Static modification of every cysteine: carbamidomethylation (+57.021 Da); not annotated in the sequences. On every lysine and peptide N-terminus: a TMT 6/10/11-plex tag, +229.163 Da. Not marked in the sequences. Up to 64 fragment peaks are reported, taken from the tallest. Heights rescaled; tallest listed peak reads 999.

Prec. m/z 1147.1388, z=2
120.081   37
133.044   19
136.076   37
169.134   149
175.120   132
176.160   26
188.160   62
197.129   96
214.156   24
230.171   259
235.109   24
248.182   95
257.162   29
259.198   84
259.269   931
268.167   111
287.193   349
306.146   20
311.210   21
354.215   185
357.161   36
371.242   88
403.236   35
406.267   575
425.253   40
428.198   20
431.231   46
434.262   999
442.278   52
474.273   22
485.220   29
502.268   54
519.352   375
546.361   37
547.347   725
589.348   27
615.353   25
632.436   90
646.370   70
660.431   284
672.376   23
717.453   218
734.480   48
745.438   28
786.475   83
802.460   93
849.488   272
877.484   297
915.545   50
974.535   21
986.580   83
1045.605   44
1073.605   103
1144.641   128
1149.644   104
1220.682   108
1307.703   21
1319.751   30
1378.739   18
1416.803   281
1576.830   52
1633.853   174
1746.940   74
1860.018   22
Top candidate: GFIIGCPVAYALGVGFAPVR (confidence 0.99)
Formula: C106[13C]4H170N25[15N]O25S
Monoisotopic mass: 2292.2656 Da
Matched intensity: 83%
Bonds covered: 18 of 19
Species: Bacillus subtilis
Order not shown by the fragments: P18-V19
Peaks accounted for: 120.081 immonium F, 133.044 immonium C(cam), 136.076 immonium Y, 169.134 int. PV-CO, 175.120 y1, 197.129 int. PV, 230.171 tag ion, 235.109 int. AY, 257.162 y2-NH3, 259.198 a1, 268.167 int. PVA, 287.193 b1, 306.146 int. AYA, 354.215 y3-NH3, 357.161 int. CPV, 371.242 y3, 406.267 a2, 425.253 y4-NH3, 428.198 int. IGCP, 431.231 int. PVAY, 434.262 b2, 442.278 y4, 502.268 int. PVAYA, 519.352 a3, 547.347 b3, 589.348 y5, 615.353 int. PVAYAL, 632.436 a4, 646.370 y6, 660.431 b4, 717.453 b5, 745.438 y7, 802.460 y8, 849.488 a6, 877.484 b6, 915.545 y9, 974.535 b7, 986.580 y10, 1045.605 a8, 1073.605 b8, 1144.641 b9, 1149.644 y11, 1220.682 y12, 1307.703 b10, 1319.751 y13, 1378.739 b11, 1416.803 y14, 1576.830 y15, 1633.853 y16, 1746.940 y17, 1860.018 y18

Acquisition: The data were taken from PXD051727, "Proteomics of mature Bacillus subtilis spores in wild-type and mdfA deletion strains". Derived from Bacillus subtilis PY79. Sample details: strain: PY79; material: mature spores; extract: high pH reversed-phase peptide fraction; fraction: 8. Proteins were subjected to digestion with trypsin. The instrument in this experiment was Orbitrap Fusion.